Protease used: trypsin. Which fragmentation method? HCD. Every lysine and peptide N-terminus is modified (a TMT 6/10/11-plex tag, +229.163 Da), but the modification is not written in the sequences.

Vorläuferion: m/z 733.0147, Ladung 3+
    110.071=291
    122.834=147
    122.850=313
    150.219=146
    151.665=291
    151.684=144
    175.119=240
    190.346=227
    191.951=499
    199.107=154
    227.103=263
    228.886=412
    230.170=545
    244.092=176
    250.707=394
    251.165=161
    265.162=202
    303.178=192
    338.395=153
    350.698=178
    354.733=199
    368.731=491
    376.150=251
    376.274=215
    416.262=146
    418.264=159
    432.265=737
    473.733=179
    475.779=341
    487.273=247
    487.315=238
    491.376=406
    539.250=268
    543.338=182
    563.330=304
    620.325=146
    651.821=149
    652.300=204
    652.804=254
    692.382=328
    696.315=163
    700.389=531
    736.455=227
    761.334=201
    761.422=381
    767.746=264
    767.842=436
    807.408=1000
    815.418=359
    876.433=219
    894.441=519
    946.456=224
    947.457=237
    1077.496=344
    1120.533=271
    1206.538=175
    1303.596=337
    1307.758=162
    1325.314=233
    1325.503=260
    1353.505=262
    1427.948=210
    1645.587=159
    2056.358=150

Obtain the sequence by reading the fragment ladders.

The neutral mass is 2196.022 Da for the 3+ precursor at m/z 733.0147.

y series, read from the C-terminus, starting from water plus a proton (19.018):
y1 175.119: +156.101 = R
y2 303.178: +128.059 = Q
y3 416.262: +113.084 = L/I
y4 563.330: +147.068 = F
y5 700.389: +137.059 = H
y6 815.418: +115.029 = D
y7 946.456: +131.038 = M
y8 1077.496: +131.040 = M
y9 1206.538: +129.042 = E
y10 1303.596: +97.058 = P
The last y ion falls 893.43 short of MH+, which corresponds to a gap, not read here

The b series is read from the N-terminus and starts from a proton (1.007):
b2 432.265: +431.258 = maybe A + M, or C + V, or T + T, after taking off the terminal +229.16; order not shown
b4 692.382: +260.117 = maybe L/I + M(+15.99), or P + Y; order not shown
b5 807.408: +115.026 = D
b6 894.441: +87.033 = S
b8 1120.533: +226.092 = maybe E + P; order not shown

From these steps alone: [gap 431.258][gap 260.117]DSPEMMDHFLQR. L is written for L/I.

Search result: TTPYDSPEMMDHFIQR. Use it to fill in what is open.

Gap 431.258 -> [+229.1629]-TT (431.258)
Gap 260.117 -> PY (260.116)
Its calculated mass is 2196.018 Da, and the precursor gives 2196.022.

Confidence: firm
Explained peaks:
175.119 y1
303.178 y2
416.262 y3
563.330 y4
700.389 y5
350.698 y5++
815.418 y6
946.456 y7
473.733 y7++
1077.496 y8
539.250 y8++
1206.538 y9
1303.596 y10
652.300 y10++
432.265 b2
692.382 b4
807.408 b5
894.441 b6
1120.533 b8
876.433 b6-H2O
376.150 internal PYD
110.071 immonium H
230.170 tag ion
652.804 y10++ M+1
947.457 y7 M+1